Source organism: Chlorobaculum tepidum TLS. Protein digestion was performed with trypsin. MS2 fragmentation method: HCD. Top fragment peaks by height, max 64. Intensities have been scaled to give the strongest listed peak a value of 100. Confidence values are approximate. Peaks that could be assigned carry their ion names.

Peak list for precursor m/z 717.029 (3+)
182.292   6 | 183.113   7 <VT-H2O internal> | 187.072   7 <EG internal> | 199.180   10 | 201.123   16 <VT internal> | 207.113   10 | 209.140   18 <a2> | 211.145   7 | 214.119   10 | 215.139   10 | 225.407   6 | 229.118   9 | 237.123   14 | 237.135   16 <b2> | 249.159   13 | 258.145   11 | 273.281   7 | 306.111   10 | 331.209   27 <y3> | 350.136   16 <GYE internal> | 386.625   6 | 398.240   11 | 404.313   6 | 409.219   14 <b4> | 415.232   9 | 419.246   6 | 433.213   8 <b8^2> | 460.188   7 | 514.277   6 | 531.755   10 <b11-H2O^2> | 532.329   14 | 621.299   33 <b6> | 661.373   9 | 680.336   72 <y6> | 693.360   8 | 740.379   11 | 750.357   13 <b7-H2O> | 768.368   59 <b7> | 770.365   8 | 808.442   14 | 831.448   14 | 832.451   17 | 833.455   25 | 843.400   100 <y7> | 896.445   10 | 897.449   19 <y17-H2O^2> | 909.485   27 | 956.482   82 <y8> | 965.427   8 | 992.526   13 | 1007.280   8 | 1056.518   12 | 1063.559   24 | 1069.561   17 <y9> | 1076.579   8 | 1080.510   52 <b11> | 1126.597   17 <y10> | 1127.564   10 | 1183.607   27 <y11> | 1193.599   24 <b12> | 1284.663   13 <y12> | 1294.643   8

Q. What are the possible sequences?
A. HVTAPDFPTGGIIYGYEGVR (99%)

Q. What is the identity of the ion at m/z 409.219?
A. The ion b4 gives the peak at m/z 409.219; it corresponds to the first 4 residues (HVTA), charge 1+.